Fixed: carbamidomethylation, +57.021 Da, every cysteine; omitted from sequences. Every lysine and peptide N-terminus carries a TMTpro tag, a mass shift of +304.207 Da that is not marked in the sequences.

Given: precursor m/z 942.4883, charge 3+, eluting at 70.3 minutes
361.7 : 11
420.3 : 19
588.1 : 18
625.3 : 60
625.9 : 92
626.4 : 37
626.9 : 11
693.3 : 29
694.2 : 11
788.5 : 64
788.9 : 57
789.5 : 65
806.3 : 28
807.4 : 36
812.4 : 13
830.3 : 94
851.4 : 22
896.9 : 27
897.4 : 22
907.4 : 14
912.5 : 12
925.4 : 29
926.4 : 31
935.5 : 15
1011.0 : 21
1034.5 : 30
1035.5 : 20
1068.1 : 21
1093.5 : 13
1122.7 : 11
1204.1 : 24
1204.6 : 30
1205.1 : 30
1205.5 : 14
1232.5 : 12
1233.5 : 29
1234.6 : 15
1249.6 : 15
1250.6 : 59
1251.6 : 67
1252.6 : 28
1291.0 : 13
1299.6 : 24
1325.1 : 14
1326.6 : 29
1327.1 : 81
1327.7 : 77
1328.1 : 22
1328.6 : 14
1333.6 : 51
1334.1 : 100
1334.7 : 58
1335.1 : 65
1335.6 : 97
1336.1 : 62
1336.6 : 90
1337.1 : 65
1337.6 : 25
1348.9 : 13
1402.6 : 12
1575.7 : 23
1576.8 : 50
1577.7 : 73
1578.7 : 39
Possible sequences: {"DCLLEVSEPNDGELVEKDR": "99%"}
Formula: C107[13C]14H199N27[15N]4O43S | Theoretical neutral mass: 2824.4410 Da | Precursor error: +0.7 ppm | Share of listed intensity explained: 23% | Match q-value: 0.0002 | Protein: KanY protein (KY5_6795, A0A291QK33) | Protein's organism: Streptomyces formicae | Order taken from the database: C2-L3, S7-E8, P9-D11, G12-V15, K17-D18
Interpreted peaks:
* 361.7 = y3 2+
* 851.4 = y4
* 1249.6 = y8
* 1575.7 = y11
* 788.5 = y11 2+
* 896.9 = y13 2+
* 1011.0 = y15 2+
* 420.3 = b1
* 693.3 = b3
* 806.3 = b4
* 935.5 = b5
* 1034.5 = b6
* 1250.6 = b8
* 1576.8 = b11
* 1326.6 = b18 2+
* 625.3 = y8 2+ or y14-H2O 3+
* 694.2 = b3 isotope
* 1035.5 = b6 isotope

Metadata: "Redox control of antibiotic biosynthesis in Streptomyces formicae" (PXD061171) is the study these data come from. The sample was taken from Streptomyces formicae. The sample: material: whole-cell biomass; medium: SFM agar; time: 5 days growth. Digestion of the proteins employed trypsin. Spectra were recorded on Orbitrap Eclipse using CID fragmentation. The fragment scans are low resolution (about ±0.5 m/z).